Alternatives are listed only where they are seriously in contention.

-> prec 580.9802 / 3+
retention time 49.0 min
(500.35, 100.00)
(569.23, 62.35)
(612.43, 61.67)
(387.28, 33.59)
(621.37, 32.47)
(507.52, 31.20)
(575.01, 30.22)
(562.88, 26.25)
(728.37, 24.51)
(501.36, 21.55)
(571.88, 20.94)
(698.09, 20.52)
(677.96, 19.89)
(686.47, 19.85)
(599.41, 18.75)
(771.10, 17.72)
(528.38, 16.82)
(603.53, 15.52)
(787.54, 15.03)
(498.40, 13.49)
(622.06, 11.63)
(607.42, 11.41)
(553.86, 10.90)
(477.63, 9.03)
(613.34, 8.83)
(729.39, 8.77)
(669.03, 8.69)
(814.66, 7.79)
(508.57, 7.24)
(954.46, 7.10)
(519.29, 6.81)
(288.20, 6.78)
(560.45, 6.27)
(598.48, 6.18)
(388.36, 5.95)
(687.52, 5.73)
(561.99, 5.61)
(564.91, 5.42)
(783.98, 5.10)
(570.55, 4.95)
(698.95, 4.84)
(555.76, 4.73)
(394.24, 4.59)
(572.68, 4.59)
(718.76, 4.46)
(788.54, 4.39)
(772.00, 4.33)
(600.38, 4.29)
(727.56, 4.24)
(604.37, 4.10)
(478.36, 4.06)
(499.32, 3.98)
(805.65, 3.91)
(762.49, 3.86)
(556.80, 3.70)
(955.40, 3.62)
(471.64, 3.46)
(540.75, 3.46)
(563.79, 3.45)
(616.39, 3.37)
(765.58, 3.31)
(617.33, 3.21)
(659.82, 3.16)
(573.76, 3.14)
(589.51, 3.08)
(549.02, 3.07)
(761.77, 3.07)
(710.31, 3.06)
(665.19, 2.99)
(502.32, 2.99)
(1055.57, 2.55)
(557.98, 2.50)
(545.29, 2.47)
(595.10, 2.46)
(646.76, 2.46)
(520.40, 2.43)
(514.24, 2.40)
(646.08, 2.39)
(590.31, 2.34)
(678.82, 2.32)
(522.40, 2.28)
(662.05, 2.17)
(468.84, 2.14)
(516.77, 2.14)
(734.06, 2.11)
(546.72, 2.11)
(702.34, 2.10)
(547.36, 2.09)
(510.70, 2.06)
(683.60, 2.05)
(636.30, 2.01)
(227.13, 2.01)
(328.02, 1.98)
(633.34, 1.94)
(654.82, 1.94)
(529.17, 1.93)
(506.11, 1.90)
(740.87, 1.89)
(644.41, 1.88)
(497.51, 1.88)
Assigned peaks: 288.20 [y2] | 686.47 [y6] | 787.54 [y7] | 394.24 [y7++] | 507.52 [y9++] | 564.91 [y10++] | 621.37 [y11++] | 677.96 [y12++] | 387.28 [b3] | 500.35 [b4] | 728.37 [b6] | 954.46 [b8] | 477.63 [b8++] | 1055.57 [b9] | 528.38 [b9++] | 498.40 [y9-H2O++] | 669.03 [y12-H2O++] | 612.43 [y5-NH3 or y11-H2O++] | 575.01 [prec-H2O+++] | 388.36 [b3 13C] | 501.36 [b4 13C] | 687.52 [y6 13C] | 729.39 [b6 13C] | 788.54 [y7 13C] | 955.40 [b8 13C]
Assignment: [-17.0265]-QQFILDPETGDLLLR
Reliability: 0.90
Formula: C79H125N19O25 | Precursor error: +5.4 ppm | Intensity explained: 53% | Cleavages seen: 7 of 14 | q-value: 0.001 | Protein match: Protocadherin-betaE (Pcdhb4a, Q925D0) | Position in protein: 72-86 | Observed mass: 1739.919 Da | Order taken from the database: Q1-F3, P7-E8, G10-L13, L14-R15

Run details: The sample analysed here came from Mus musculus. Experimental condition: material: purified recombinant protein (ISM1-His); genotype: recombinant His-tagged Ism1; method: LC-MS, 6220 time-of-flight. The peptides result from digestion with trypsin. The peptide ions were fragmented by CID. The fragment scans are low resolution (about ±0.5 m/z).